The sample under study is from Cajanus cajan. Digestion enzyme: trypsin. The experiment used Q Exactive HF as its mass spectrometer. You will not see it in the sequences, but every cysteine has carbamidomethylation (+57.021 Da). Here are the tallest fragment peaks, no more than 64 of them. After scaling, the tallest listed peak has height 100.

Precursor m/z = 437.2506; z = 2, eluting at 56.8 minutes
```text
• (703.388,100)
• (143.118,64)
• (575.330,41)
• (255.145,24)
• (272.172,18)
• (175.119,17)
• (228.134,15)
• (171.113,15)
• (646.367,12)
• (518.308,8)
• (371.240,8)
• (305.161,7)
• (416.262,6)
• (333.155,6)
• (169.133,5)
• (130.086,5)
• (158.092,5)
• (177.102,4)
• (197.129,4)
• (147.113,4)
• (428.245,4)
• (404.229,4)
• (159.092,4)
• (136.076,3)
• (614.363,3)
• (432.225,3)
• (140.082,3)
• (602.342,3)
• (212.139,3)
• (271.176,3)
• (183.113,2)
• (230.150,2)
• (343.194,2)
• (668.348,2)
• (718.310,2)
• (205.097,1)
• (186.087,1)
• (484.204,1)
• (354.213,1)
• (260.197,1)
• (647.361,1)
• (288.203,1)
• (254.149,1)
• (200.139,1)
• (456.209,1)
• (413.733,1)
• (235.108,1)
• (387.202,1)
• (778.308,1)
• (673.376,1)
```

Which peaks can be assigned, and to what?
175.119 y1 +R, 272.172 y2 +P, 371.240 y3 +V, 518.308 y4 +F, 575.330 y5 +G, 646.367 y6 +A, 703.388 y7 +G, 171.113 b2 +GI, 228.134 b3 +G, 158.092 y1-NH3, 255.145 y2-NH3, 354.213 y3-NH3, 143.118 a2, 200.139 a3, 428.245 prec-H2O^2, 169.133 internal VP-CO, 177.102 internal GF-CO, 186.087 internal GAG, 197.129 internal VP, 205.097 internal GF, 333.155 internal GAGF

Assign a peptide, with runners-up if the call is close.
GIGAGFVPR
Reliability: 99%

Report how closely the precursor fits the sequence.
That is an error of -0.2 ppm, since the calculated m/z is 437.2507.

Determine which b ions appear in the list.
b2 and b3.

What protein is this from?
Cysteine synthase (KK1_032004, A0A151RV53), residues 282 to 290.